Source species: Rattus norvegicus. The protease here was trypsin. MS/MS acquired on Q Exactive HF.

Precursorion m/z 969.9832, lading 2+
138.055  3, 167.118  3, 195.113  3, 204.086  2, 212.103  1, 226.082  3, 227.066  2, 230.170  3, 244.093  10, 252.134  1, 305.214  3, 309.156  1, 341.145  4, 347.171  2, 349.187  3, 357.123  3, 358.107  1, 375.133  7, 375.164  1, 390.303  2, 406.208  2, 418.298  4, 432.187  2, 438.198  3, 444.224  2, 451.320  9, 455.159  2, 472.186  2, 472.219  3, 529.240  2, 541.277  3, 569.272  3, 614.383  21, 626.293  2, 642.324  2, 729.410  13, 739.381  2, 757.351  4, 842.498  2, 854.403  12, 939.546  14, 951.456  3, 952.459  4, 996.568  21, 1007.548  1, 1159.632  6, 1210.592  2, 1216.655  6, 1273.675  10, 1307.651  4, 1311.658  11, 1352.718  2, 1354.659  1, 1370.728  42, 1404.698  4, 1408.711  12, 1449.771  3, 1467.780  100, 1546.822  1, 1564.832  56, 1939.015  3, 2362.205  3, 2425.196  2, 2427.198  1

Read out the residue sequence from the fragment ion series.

Neutral precursor mass: 1937.952 Da, from m/z 969.9832 at charge 2+.

y fragments, read from the C-terminus, starting with one water and one proton (19.018):
y1 451.320: +432.302 = K(+304.21)
y2 614.383: +163.063 = Y
y3 729.410: +115.027 = D
y4 842.498: +113.088 = L/I
y5 939.546: +97.048 = P
y6 996.568: +57.022 = G
y7 1159.632: +163.064 = Y
y8 1216.655: +57.023 = G
y9 1273.675: +57.020 = G
y10 1370.728: +97.053 = P
y11 1467.780: +97.052 = P
y12 1564.832: +97.052 = P
What is left from the last y ion to MH+: 374.13 = a gap that this step does not resolve

Here is the b series, read from the N-terminus and starting from a proton (1.007):
b2 244.093: +243.086 = possibly D + Q, or E + N, or G + W
b3 375.133: +131.040 = M
b4 472.186: +97.053 = P

Partial sequence: [243.086]MPPPGGYGPLDYK[TMTpro]. L = Leu or Ile.

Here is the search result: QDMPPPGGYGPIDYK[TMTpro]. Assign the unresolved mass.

QD accounts for the 243.086 gap (calc. 243.086).
Whole peptide: calculated 1937.952 Da, measured 1937.952.

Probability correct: 99%
Explained peaks: int(PP-CO) at 167.118, int(PP) at 195.113, int(PGG) at 212.103, b2-H2O at 226.082, b2-NH3 at 227.066, b2 at 244.093, int(PPG) at 252.134, whole tag at 305.214, int(PPGG) at 309.156, int(PPPG) at 349.187, b3-H2O at 357.123, b3-NH3 at 358.107, b3 at 375.133, int(PGGY) at 375.164, int(PPPGG) at 406.208, int(PGGYG) at 432.187, y1 at 451.320, b4-NH3 at 455.159, b4 at 472.186, int(PPGGY) at 472.219, int(PPGGYG) at 529.240, int(PPPGGY) at 569.272, y2 at 614.383, y3 at 729.410, y4 at 842.498, y5 at 939.546, y6 at 996.568, y7 at 1159.632, y8 at 1216.655, y9 at 1273.675, y10-H2O at 1352.718, y10 at 1370.728, y11-H2O at 1449.771, y11 at 1467.780, y12-H2O at 1546.822, y12 at 1564.832